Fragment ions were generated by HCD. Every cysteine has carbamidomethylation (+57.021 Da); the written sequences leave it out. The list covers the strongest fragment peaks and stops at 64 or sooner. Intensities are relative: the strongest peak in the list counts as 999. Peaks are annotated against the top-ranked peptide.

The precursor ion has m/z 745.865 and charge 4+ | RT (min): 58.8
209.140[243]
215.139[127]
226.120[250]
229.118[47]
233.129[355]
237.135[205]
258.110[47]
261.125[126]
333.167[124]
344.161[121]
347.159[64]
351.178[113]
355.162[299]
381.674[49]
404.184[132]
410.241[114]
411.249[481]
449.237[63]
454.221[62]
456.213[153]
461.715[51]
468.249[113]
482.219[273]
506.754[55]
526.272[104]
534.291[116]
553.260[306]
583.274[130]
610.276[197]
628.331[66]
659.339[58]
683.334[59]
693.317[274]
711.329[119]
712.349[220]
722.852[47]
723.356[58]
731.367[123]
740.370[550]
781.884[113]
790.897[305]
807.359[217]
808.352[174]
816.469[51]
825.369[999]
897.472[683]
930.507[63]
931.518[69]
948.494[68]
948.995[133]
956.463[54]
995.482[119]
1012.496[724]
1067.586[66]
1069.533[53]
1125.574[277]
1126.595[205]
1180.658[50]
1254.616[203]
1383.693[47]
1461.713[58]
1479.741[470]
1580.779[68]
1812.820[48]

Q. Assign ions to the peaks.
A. a2 (209.140); int(TI) (215.139); int(PQ) (226.120); int(IN[+0.9840]) (229.118); int(PY-CO) (233.129); b2 (237.135); int(QE) (258.110); int(PY) (261.125); b3-H2O (333.167); b7-H2O++ (347.159); b3 (351.178); int(PQE) (355.162); b8-H2O++ (404.184); y3 (411.249); y7++ (449.237); a4 (454.221); int(TPQE) (456.213); b9++ (461.715); int(PQEI) (468.249); b4 (482.219); y8++ (506.754); y4 (526.272); b5 (553.260); int(PQEIN[+0.9840]) (583.274); b6 (610.276); y11-NH3++ (683.334); b7-H2O (693.317); b7 (711.329); y5 (712.349); y12-H2O++ (731.367); y12++ (740.370); y13-H2O++ (781.884); y13++ (790.897); b8-H2O (807.359); b8-NH3 (808.352); b8 (825.369); y7 (897.472); y16++ (948.494); y16++ isotope (948.995); y8-NH3 (995.482); y8 (1012.496); y18-H2O++ (1069.533); y9 (1125.574); y10 (1254.616); y12-H2O (1461.713); y12 (1479.741); y13 (1580.779)

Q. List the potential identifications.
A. HVNMAGTNPYTTITPQEIN[+0.9840]GKWDHVR - near certain